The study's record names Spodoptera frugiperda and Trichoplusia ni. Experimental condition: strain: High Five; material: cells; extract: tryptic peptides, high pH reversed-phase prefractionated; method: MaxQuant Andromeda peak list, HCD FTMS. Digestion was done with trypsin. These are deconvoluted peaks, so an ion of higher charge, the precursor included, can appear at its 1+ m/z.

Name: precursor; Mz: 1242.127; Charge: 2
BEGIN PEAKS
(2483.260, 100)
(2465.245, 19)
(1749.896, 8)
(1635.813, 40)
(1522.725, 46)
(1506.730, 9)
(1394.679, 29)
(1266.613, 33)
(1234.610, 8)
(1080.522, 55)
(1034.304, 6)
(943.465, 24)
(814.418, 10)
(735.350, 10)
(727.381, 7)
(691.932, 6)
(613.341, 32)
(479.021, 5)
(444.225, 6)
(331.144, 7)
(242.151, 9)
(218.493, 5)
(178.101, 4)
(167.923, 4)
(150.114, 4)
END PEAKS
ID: IQMAQYLLQQSVHESNPNLGGR (confidence 99%)
Chemical formula: C106H171N33O34S
Theoretical neutral mass: 2482.2387 Da
Protein's organism: Trichoplusia ni
Residues whose order the peaks leave open: I1-Q2, M3-A4, Q5-Y6, S11-V12, P17-R22
What each peak is:
BEGIN PEAKS
(2483.260, 100) [parent]
(2465.245, 19) [n/a]
(1749.896, 8) [n/a]
(1635.813, 40) [y15]
(1522.725, 46) [y14]
(1506.730, 9) [n/a]
(1394.679, 29) [y13]
(1266.613, 33) [y12]
(1234.610, 8) [n/a]
(1080.522, 55) [y10]
(1034.304, 6) [n/a]
(943.465, 24) [y9]
(814.418, 10) [y8]
(735.350, 10) [b6]
(727.381, 7) [y7]
(691.932, 6) [n/a]
(613.341, 32) [y6]
(479.021, 5) [n/a]
(444.225, 6) [b4]
(331.144, 7) [internal-QMA]
(242.151, 9) [b2]
(218.493, 5) [n/a]
(178.101, 4) [n/a]
(167.923, 4) [n/a]
(150.114, 4) [n/a]
END PEAKS